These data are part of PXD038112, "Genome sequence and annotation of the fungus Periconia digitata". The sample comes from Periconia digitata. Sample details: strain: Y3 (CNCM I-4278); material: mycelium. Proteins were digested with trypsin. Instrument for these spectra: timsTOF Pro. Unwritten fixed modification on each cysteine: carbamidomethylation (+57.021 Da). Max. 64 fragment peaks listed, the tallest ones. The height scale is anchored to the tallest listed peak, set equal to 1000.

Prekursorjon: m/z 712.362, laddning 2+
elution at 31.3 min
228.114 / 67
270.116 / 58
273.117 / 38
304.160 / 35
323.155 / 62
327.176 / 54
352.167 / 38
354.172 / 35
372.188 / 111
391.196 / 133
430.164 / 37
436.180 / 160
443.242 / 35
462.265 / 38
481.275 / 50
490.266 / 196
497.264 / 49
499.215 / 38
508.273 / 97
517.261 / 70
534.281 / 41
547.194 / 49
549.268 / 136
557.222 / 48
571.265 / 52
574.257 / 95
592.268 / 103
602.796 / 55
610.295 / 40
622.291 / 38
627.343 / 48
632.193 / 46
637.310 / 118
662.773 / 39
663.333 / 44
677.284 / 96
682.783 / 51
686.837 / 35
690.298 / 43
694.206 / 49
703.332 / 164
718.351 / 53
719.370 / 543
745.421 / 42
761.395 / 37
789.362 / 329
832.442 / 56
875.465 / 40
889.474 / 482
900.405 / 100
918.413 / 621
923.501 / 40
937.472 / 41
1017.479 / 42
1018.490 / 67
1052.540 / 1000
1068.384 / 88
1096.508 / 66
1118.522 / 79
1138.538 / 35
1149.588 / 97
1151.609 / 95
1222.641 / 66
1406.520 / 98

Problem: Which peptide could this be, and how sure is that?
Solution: SNAVYGIGLLCEK, probability 99%

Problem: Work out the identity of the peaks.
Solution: 273.117 = b3, 354.172 = b4-18, 372.188 = b4, 391.196 = internal AVYG, 436.180 = y3, 549.268 = y4, 574.257 = b6-18, 592.268 = b6, 719.370 = y6, 832.442 = y7, 875.465 = b9, 889.474 = y8, 1052.540 = y9, 1151.609 = y10, 1222.641 = y11